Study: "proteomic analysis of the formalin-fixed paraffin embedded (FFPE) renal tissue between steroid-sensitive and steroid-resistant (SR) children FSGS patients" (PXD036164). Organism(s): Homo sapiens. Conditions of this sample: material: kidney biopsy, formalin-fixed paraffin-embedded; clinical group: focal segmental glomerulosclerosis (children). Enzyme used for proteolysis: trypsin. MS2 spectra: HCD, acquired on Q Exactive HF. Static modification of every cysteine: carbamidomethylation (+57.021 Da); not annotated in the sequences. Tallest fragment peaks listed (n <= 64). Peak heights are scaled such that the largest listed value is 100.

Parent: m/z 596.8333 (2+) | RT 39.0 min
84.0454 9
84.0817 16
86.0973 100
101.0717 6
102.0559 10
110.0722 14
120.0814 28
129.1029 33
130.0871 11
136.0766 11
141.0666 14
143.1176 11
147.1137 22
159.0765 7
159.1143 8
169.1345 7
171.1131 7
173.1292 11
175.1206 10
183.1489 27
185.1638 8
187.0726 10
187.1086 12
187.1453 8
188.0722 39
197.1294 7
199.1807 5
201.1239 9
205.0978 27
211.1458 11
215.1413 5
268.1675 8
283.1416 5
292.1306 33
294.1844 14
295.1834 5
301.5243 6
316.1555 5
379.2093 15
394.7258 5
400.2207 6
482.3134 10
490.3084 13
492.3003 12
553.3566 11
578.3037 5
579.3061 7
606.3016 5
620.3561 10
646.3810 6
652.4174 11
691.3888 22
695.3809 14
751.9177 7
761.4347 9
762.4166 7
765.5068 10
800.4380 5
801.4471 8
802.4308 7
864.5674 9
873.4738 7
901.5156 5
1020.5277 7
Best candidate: LQHIQAPLSW
Probability correct: 99%
Mods: none | Calculated mass: 1191.6400 Da | Cleavages seen: 7 of 9 | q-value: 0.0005 | Taxon: Homo sapiens | Precursor neutral mass: 1191.652 Da | Order taken from the database: L1-H3
Fragment ions:
- 86.0973: L/I immonium
- 292.1306: y2
- 205.0978: y1
- 691.3888: b6
- 379.2093: b3
- 110.0722: H immonium
- 492.3003: b4
- 620.3561: b5
- 84.0454: Q-NH3 immonium
- 101.0717: Q immonium
- 394.7258: b7(2+)
- 901.5156: b8